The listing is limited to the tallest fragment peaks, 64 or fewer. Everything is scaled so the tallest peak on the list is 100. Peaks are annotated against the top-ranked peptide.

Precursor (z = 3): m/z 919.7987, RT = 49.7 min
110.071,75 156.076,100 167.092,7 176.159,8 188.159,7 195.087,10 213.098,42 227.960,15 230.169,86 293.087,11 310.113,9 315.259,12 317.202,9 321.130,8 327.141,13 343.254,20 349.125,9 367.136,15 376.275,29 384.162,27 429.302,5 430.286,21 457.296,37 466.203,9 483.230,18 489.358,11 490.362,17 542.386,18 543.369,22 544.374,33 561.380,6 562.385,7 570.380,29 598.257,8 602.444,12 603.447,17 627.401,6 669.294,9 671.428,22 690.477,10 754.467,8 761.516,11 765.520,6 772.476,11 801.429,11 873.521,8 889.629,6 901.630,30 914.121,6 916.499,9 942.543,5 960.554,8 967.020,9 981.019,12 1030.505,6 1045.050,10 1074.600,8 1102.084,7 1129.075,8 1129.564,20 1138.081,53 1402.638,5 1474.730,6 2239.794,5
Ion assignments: {"156.076": "y(1)", "213.098": "y(2)", "327.141": "y(3)", "384.162": "y(4)", "483.230": "y(5)", "598.257": "y(6)", "669.294": "y(7)", "343.254": "b(1)", "457.296": "b(2)", "570.380": "b(3)", "671.428": "b(4)", "772.476": "b(5)", "873.521": "b(6)", "960.554": "b(7)", "1074.600": "b(8)", "1474.730": "b(12)", "916.499": "b(13)++", "981.019": "b(14)++", "1045.050": "b(15)++", "1138.081": "b(17)++", "195.087": "y(2)-H2O", "310.113": "y(3)-NH3", "367.136": "y(4)-NH3", "466.203": "y(5)-NH3", "754.467": "b(5)-H2O", "942.543": "b(7)-H2O", "1129.075": "b(17)-H2O++", "1129.564": "b(17)-NH3++", "315.259": "a(1)", "429.302": "a(2)", "542.386": "a(3)", "914.121": "parent-NH3+++", "110.071": "imm(H)", "230.169": "tag ion"}
First choice: [TMT6plex]-LNITTTSNGNNDK[TMT6plex]EQADVGNGH (99%)
PTMs: a TMT 6/10/11-plex tag on the N-terminus and a TMT 6/10/11-plex tag on K13
Molecular formula: C107[13C]8H187N33[15N]2O43
Precursor mass error: +0.4 ppm
Explained intensity: 67%
Bond coverage: 18 of 21
Order taken from the database: G9-D12

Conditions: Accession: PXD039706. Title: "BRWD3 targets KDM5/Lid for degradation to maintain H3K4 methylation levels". The material is from Drosophila melanogaster. Sample details: material: embryos; time: 18-24 h after egg laying; extract: anti-HA immunoprecipitation; mixed conditions: BRWD3-HA IP and Oregon-R control IP, 3 replicates each. Enzyme: trypsin. The instrument in this experiment was Orbitrap Fusion; ions were fragmented by HCD.